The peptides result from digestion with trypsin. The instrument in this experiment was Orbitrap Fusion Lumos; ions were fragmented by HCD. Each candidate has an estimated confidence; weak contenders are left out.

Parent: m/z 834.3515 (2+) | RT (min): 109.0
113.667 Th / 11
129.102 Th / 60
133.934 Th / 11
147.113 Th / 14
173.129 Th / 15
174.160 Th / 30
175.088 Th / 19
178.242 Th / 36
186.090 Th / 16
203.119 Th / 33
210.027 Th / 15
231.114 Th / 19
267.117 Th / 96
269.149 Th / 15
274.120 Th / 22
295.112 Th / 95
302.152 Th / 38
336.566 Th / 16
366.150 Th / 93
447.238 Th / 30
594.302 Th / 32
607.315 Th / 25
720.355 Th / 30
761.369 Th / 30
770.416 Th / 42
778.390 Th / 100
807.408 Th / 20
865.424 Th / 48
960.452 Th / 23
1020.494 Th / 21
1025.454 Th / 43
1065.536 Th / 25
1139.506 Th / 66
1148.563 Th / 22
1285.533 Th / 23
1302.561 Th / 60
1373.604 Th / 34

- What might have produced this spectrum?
  1) M[Oxidation]FAYNC[Carbamidomethyl]SPSFNWK (prob. 0.99)

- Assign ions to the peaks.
    129.10 y1-H2O+
  147.11 y1+
  231.11 b2-CH4SO+
  267.12 a2+
  295.11 b2+
  302.15 b3-CH4SO+
  366.15 b3+
  447.24 y3+
  594.30 y4+
  761.37 y6-NH3+
  778.39 y6+
  865.42 y7+
  1025.45 y8+
  1139.51 y9+
  1285.53 y10-NH3+
  1302.56 y10+
  1373.60 y11+

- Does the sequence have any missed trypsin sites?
  Zero.

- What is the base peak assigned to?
  The annotation at m/z 778.390 is y6+, which stands for the last 6 residues (PSFNWK), charge 1+.